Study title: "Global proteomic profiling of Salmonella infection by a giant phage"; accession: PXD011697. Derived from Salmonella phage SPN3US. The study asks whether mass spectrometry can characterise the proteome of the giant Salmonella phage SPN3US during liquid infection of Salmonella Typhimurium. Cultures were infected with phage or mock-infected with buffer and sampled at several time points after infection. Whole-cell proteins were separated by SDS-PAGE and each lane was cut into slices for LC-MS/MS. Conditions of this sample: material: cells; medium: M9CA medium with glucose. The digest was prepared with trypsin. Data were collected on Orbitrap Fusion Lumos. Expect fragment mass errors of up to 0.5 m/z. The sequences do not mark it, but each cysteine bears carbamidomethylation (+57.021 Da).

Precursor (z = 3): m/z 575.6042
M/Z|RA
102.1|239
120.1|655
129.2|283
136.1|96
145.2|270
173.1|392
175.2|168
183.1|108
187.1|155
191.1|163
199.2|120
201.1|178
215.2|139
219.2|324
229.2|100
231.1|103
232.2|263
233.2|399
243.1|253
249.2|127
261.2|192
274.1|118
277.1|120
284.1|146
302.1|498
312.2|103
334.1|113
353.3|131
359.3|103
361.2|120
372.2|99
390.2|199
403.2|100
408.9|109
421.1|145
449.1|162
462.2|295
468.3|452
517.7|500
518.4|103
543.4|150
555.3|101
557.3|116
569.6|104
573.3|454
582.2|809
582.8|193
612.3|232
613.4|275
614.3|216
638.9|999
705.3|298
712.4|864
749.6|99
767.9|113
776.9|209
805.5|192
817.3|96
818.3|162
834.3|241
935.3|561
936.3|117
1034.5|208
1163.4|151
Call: no reliable match
Observed mass: 1723.791 Da